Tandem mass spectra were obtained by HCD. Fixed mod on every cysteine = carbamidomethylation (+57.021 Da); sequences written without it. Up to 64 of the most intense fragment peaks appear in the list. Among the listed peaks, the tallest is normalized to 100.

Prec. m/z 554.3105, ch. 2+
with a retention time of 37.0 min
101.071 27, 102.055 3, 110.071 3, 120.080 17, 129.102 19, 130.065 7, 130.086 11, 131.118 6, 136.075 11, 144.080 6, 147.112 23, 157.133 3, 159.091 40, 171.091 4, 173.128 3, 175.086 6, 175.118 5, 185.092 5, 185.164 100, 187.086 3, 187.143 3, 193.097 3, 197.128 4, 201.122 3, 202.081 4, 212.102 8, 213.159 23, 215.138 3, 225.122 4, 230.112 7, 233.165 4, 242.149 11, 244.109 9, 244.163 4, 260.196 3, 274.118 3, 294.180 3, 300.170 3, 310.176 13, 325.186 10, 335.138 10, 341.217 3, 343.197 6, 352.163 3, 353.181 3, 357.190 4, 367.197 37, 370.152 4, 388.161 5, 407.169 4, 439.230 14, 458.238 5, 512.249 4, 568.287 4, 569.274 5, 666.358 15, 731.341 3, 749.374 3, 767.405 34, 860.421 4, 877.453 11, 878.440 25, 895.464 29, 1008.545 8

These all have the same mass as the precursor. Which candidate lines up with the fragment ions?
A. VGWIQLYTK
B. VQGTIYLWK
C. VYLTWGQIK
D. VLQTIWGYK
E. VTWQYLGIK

Answer: D
In terms of matched b and y ions, the counts are 2 for A, 2 for B, 3 for C, 9 for D and 4 for E.

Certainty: 0.99
Annotation:
* 101.071 = imm(Q)
* 129.102 = y1-H2O
* 130.086 = y1-NH3
* 136.075 = imm(Y)
* 147.112 = y1
* 159.091 = imm(W)
* 185.164 = a2
* 187.143 = internal TI-CO
* 197.128 = internal TI-H2O
* 212.102 = internal QT-H2O
* 213.159 = b2
* 215.138 = internal TI
* 230.112 = internal QT
* 242.149 = internal LQ
* 244.109 = internal WG
* 300.170 = internal IW
* 310.176 = y2
* 325.186 = internal LQT-H2O
* 341.217 = b3
* 343.197 = internal LQT
* 357.190 = internal IWG
* 367.197 = y3
* 407.169 = internal WGY
* 439.230 = y7-H2O 2+
* 458.238 = internal TIWG
* 666.358 = y5
* 767.405 = y6
* 877.453 = y7-H2O
* 878.440 = y7-NH3
* 895.464 = y7
* 1008.545 = y8